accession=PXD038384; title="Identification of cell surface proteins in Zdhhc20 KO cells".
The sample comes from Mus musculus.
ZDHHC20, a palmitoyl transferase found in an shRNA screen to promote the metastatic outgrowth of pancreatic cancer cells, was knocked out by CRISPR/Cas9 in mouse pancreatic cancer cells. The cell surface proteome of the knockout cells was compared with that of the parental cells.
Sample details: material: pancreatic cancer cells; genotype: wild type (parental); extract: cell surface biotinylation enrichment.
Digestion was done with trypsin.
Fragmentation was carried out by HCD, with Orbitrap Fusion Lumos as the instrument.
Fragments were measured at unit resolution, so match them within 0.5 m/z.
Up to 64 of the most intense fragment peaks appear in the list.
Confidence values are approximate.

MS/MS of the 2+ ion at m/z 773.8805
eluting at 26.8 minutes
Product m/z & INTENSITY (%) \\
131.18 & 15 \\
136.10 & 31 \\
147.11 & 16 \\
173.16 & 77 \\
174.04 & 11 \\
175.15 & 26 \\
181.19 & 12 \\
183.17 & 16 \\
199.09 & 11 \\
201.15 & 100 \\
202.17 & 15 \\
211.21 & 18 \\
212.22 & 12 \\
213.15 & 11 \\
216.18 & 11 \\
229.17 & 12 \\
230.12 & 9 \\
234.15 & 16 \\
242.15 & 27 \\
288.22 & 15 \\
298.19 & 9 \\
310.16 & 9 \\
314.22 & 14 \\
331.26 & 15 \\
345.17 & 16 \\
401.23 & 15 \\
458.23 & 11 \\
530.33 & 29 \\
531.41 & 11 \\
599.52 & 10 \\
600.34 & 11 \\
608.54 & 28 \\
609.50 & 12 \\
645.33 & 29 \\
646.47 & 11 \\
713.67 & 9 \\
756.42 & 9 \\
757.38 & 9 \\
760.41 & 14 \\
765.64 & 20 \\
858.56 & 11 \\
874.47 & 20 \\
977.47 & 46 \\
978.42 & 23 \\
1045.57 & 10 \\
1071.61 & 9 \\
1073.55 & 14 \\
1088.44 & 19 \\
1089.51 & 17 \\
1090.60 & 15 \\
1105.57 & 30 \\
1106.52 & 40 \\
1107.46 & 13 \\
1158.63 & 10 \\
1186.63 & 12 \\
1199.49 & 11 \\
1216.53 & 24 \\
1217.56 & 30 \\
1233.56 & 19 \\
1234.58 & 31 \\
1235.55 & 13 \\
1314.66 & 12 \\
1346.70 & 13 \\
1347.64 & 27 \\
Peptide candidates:
- TVIQQCNDDEILR	99%
Formula: C63H107N19O24S
Theoretical neutral mass: 1545.7457 Da
Precursor mass error: +0.5 ppm
Bonds covered: 11 of 12
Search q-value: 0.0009
Protein match: Integrin alpha-2 (Itga2, Q62469)
Order taken from the database: T1-V2
Interpreted peaks:
173.16: a2
175.15: y1
183.17: b2-H2O
201.15: b2
288.22: y2
314.22: b3
401.23: y3
530.33: y4
531.41: y4 isotope
645.33: y5
646.47: y5 isotope
760.41: y6
874.47: y7
977.47: y8
978.42: y8 isotope
1105.57: y9
1216.53: y10-NH3
1233.56: y10
1346.70: y11